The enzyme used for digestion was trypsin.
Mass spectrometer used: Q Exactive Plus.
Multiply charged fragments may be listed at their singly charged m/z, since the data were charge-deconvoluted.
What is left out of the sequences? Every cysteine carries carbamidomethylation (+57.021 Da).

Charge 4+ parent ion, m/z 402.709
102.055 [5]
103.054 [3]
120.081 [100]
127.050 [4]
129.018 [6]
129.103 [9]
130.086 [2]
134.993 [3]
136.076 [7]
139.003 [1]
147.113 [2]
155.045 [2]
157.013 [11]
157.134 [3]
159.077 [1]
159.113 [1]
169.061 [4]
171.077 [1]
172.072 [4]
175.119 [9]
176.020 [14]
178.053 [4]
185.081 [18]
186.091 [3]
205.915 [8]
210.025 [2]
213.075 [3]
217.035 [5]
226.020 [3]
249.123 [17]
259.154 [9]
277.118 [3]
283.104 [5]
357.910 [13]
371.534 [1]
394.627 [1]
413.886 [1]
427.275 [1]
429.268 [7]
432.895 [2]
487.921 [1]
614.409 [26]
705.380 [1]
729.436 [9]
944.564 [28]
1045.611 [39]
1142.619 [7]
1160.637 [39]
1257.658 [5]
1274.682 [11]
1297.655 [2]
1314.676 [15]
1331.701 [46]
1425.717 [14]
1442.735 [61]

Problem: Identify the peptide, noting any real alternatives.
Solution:
  FEGNDTSKDAVLRR, 0.99

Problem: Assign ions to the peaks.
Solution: y1+ +R 175.12 | y5+ 614.41 | y6+ +D 729.44 | y7++ +K 429.27 | y8+ +S 944.56 | y9+ +T 1045.61 | y10+ +D 1160.64 | y11+ +N 1274.68 | y12+ +G 1331.70 | b2+ +FE 277.12 | y3-NH3+ 427.28 | y10-H2O+ 1142.62 | y11-NH3+ 1257.66 | y12-NH3+ 1314.68 | y13-H2O+ 1442.74 | a2+ 249.12 | internal GN 172.07 | immonium E 102.06 | immonium F 120.08